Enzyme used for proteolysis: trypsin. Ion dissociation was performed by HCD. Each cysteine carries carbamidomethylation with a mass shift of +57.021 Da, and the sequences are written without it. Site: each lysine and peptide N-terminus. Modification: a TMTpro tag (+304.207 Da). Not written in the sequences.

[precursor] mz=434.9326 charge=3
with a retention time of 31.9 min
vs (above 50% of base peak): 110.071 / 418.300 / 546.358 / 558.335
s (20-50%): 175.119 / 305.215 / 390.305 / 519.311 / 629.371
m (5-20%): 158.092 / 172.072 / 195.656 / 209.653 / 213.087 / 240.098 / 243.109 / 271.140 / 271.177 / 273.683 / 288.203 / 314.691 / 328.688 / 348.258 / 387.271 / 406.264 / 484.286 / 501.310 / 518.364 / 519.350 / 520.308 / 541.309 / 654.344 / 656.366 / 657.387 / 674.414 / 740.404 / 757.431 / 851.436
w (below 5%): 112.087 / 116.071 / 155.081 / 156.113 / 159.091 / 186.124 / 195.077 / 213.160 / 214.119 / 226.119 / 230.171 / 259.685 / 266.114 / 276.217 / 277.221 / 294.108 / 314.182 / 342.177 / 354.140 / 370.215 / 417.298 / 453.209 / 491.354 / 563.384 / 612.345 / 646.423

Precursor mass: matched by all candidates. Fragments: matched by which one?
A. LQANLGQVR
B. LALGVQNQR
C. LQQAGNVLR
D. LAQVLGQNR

C, that is, LQQAGNVLR.

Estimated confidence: 99%
Interpreted peaks: 112.087 is immonium R-NH3, 158.092 is y1-NH3, 172.072 is internal GN, 175.119 is y1, 186.124 is internal NV-CO, 213.160 is internal VL, 214.119 is internal NV, 243.109 is internal AGN, 271.140 is internal GNV, 271.177 is y2-NH3, 288.203 is y2, 305.215 is whole tag, 342.177 is internal AGNV, 387.271 is y3, 390.305 is a1, 418.300 is b1, 484.286 is y4-NH3, 501.310 is y4, 518.364 is a2, 541.309 is y5-NH3, 546.358 is b2, 558.335 is y5, 612.345 is y6-NH3, 629.371 is y6, 646.423 is a3, 657.387 is b3-NH3, 674.414 is b3, 740.404 is y7-NH3, 757.431 is y7